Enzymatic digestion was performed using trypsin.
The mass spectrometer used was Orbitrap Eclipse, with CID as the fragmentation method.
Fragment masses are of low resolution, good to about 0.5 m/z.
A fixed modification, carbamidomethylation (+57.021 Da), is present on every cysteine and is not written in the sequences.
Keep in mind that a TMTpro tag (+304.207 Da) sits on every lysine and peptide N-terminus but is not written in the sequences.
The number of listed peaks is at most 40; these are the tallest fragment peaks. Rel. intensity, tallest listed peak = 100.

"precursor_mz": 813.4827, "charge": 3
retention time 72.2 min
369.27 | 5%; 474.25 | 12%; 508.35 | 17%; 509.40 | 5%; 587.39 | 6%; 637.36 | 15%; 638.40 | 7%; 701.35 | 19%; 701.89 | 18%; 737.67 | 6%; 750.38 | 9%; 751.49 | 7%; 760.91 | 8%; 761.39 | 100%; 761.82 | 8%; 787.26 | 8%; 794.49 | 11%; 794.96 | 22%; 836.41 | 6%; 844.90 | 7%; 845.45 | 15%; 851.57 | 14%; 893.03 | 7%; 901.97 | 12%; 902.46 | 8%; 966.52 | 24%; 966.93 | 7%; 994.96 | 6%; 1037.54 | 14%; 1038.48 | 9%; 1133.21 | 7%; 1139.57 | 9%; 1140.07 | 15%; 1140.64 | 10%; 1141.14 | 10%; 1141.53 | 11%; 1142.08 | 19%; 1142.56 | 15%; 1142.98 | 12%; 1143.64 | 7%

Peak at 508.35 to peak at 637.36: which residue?
gap=129.01; residue=glutamate (E); residue mass=129.04

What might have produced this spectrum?
KPLPELDGETLEGK (prob. 0.99)

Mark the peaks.
369.27  b1++
474.25  b3++
508.35  y2
509.40  y2 isotope
587.39  b5++
637.36  y3
638.40  y3 isotope
701.35  b7++
750.38  y4
794.96  b9++
845.45  b10++
851.57  y5 or y13++
901.97  b11++
966.52  b12++
1037.54  y7
1038.48  y7 isotope

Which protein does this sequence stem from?
Thiol:disulfide oxidoreductase related to ResA (KY5_4589, A0A291QDN1), residues 73 to 86.

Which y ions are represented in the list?
y2, y3, y4 and y7.